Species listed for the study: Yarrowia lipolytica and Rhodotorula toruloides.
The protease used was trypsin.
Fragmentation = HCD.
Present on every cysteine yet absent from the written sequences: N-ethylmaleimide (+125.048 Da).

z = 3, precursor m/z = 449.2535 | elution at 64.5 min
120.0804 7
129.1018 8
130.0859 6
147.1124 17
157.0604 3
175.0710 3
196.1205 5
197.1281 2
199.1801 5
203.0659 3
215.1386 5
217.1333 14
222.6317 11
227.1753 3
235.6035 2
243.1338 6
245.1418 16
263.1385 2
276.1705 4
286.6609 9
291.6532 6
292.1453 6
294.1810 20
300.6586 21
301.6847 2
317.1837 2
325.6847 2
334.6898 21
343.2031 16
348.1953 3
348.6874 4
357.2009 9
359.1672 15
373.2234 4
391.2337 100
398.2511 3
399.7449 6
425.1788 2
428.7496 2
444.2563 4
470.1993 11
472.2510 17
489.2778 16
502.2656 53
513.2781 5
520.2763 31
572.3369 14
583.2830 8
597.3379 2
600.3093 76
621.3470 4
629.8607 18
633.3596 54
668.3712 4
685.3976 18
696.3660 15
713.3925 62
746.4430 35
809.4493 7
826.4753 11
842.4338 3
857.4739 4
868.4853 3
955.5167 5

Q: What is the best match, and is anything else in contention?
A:
1. SDRLQLLEPFK - 99%

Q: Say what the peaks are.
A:
| m/z | ion |
|---|---|
| 120.0804 | imm F |
| 129.1018 | y1-H2O |
| 130.0859 | y1-NH3 |
| 147.1124 | y1 |
| 175.0710 | a2 |
| 196.1205 | y3++ |
| 199.1801 | int. LL-CO |
| 203.0659 | b2 |
| 215.1386 | int. LE-CO |
| 227.1753 | int. LL |
| 243.1338 | int. LE |
| 276.1705 | y2-H2O |
| 291.6532 | b5-H2O++ |
| 292.1453 | b5-NH3++ |
| 294.1810 | y2 |
| 300.6586 | b5++ |
| 317.1837 | y5++ |
| 348.1953 | b6-H2O++ |
| 348.6874 | b6-NH3++ |
| 357.2009 | b6++ |
| 359.1672 | b3 |
| 373.2234 | y3-H2O |
| 391.2337 | y3 |
| 398.2511 | int. RLQ |
| 428.7496 | y7-H2O++ |
| 444.2563 | a4 |
| 472.2510 | b4 |
| 502.2656 | y4-H2O |
| 513.2781 | int. DRLQ |
| 520.2763 | y4 |
| 583.2830 | b5-NH3 |
| 600.3093 | b5 |
| 621.3470 | y10-NH3++ |
| 629.8607 | y10++ |
| 633.3596 | y5 |
| 685.3976 | a6 |
| 696.3660 | b6-NH3 |
| 713.3925 | b6 |
| 746.4430 | y6 |
| 809.4493 | b7-NH3 |
| 826.4753 | b7 |
| 857.4739 | y7-NH3 |
| 955.5167 | b8 |

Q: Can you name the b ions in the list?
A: b2, b3, b4, b5, b6, b7 and b8.

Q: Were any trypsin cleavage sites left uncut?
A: It contains 1, located after R3.

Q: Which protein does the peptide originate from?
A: Aconitate hydratase, mitochondrial (RHTO0S_03e11430g, A0A061AM03, Rhodotorula toruloides), residues 564 to 574 (other genes whose proteins hold it: 3).